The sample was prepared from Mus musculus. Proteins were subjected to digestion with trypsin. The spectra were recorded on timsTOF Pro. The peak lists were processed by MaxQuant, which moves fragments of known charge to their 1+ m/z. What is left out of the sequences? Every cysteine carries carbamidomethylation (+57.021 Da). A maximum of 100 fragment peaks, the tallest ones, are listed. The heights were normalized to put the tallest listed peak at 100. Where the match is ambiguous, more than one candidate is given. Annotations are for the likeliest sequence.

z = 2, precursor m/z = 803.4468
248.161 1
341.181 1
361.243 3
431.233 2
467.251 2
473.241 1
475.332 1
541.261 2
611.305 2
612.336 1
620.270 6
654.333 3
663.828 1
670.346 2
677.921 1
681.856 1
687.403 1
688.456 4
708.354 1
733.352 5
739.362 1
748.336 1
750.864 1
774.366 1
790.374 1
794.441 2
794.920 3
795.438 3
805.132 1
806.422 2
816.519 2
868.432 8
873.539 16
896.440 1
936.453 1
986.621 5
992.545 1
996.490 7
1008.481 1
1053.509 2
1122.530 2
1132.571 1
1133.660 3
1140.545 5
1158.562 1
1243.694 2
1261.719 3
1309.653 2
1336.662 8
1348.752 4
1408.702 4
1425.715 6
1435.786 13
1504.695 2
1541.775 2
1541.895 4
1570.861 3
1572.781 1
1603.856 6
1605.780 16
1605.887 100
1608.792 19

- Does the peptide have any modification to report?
  Yes. To report: oxidation on M6 and hydroxyisobutyrylation on K10.

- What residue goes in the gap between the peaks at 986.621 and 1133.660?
  The separation is 147.039, consistent with methionine (M) with oxidation at residue mass 147.035.

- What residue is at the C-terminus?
  Lysine (K).

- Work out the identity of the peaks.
  y2+ 248.161; y3+ 361.243; y5+ 688.456; y6+ 816.519; y7+ 873.539; y8+ 986.621; y9+ 1133.660; y10+ 1261.719; y11+ 1348.752; y12+ 1435.786; b5+ 473.241; b6+ 620.270; b7+ 733.352; b8+ 790.374; b10+ 1132.571; y10-H2O+ 1243.694; parent-H2O++ 794.441; parent+ 1605.887

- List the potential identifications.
  AVSSQM(ox)IGQK(hib)LITK 0.90